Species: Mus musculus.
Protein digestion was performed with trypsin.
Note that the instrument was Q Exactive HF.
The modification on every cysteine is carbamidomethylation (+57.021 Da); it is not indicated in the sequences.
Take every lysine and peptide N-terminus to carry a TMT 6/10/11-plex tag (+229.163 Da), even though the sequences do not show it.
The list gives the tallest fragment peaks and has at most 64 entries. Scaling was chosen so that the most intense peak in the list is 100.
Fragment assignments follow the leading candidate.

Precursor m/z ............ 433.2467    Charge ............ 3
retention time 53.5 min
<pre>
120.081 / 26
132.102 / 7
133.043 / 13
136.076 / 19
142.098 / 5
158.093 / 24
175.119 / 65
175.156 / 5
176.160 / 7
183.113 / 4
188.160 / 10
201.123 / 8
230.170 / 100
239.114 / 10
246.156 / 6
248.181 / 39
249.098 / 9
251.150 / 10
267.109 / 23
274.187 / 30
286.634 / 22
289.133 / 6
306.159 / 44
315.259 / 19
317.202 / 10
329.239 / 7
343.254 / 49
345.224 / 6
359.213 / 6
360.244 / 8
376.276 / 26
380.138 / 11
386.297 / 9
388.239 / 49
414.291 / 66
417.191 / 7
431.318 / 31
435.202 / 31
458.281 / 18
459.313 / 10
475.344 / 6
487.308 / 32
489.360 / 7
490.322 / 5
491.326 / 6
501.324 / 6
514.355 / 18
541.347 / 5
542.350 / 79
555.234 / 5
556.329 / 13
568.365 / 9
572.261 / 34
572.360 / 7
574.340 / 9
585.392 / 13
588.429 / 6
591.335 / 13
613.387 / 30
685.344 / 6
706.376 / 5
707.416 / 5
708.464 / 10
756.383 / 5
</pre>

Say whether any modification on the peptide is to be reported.
No, nothing to report.

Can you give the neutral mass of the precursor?
1296.718 Da, calculated as (m/z − 1.00728) × 3.

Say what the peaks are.
230.17 whole tag; 542.35 b3; 414.29 b2; 175.12 y1; 343.25 b1; 306.16 y2; 572.26 y4; 435.20 y3; 613.39 b4; 158.09 y1-NH3; 267.11 HE internal; 286.63 y4^2+; 315.26 a1; 514.36 a3; 585.39 a4; 239.11 HE-CO internal; 708.46 b5-H2O; 251.15 LH internal; 386.30 a2; 249.10 HE-H2O internal; 417.19 y3-H2O; 289.13 y2-NH3; 685.34 y5; 555.23 y4-NH3; 756.38 y6

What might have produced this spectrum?
LAQALHEMR
Estimated confidence: 99%

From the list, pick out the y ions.
y1, y2, y3, y4, y5 and y6.

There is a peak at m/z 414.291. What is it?
m/z 414.291 represents b2, namely the first 2 residues (LA), charge 1+.

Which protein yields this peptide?
Lamin-B1 (Lmnb1, P14733), residues 243 to 251.